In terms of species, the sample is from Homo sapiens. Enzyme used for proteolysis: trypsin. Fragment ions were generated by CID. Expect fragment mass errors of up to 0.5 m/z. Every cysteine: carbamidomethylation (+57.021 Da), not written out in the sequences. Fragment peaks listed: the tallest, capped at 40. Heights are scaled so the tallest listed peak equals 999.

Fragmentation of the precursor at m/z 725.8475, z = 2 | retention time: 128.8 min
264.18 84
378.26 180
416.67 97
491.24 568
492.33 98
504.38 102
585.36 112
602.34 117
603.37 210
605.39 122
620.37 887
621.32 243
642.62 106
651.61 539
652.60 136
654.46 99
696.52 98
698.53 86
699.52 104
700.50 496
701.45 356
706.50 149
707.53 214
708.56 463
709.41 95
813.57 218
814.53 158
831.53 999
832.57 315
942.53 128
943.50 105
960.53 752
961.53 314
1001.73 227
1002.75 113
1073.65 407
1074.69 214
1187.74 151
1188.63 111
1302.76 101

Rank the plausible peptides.
M[+15.9949]LDQTLLELNNM, confident

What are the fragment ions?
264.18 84 y2
378.26 180 y3
416.67 97 n/a
491.24 568 y4
492.33 98 y4 isotope
504.38 102 b4
585.36 112 n/a
602.34 117 y5-H2O
603.37 210 y5-NH3
605.39 122 b5
620.37 887 y5
621.32 243 y5 isotope
642.62 106 n/a
651.61 539 n/a
652.60 136 n/a
654.46 99 n/a
696.52 98 n/a
698.53 86 n/a
699.52 104 n/a
700.50 496 b6-H2O
701.45 356 n/a
706.50 149 n/a
707.53 214 n/a
708.56 463 n/a
709.41 95 n/a
813.57 218 b7-H2O
814.53 158 n/a
831.53 999 b7
832.57 315 b7 isotope
942.53 128 b8-H2O
943.50 105 n/a
960.53 752 b8
961.53 314 b8 isotope
1001.73 227 n/a
1002.75 113 n/a
1073.65 407 b9
1074.69 214 b9 isotope
1187.74 151 b10
1188.63 111 b10 isotope
1302.76 101 n/a

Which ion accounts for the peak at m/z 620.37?
Assignment for m/z 620.37: y5, i.e. the last 5 residues (ELNNM), charge 1+.

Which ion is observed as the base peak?
That's b7 at m/z 831.53, in other words the first 7 residues (MLDQTLL), charge 1+.